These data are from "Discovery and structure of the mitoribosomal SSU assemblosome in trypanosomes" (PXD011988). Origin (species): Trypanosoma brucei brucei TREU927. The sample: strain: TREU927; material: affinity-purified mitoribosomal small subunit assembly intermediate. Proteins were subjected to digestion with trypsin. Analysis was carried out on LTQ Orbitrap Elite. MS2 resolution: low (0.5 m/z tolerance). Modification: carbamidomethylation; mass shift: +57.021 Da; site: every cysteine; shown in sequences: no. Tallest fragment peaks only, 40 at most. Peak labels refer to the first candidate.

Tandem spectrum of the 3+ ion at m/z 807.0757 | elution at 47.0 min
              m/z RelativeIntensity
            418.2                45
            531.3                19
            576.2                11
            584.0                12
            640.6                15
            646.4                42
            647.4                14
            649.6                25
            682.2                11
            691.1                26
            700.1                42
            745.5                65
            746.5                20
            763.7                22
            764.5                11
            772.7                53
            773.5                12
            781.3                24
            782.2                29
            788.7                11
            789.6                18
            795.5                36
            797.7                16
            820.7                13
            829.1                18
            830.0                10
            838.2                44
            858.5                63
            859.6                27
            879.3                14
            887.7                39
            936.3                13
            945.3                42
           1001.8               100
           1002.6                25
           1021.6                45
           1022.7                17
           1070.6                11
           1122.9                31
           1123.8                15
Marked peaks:
| m/z | ion |
|---|---|
| 418.2 | y4 |
| 531.3 | y5 |
| 646.4 | y6 |
| 745.5 | y7 |
| 858.5 | y8 |
| 1021.6 | y9 |
| 1070.6 | b9 |
| 649.6 | b11++ |
| 700.1 | b12++ |
| 781.3 | b13++ |
| 838.2 | b14++ |
| 887.7 | b15++ |
| 945.3 | b16++ |
| 1001.8 | b17++ |
| 584.0 | b10-H2O++ |
| 640.6 | b11-H2O++ |
| 829.1 | b14-H2O++ |
| 647.4 | y6 iso1 |
| 746.5 | y7 iso1 |
| 859.6 | y8 iso1 |
| 1022.7 | y9 iso1 |
Top hit: EFHKDENAVNLTYLVDLPSSK
P(correct): 90%
Calculated monoisotopic mass: 2418.2067 Da | Taxon: Trypanosoma brucei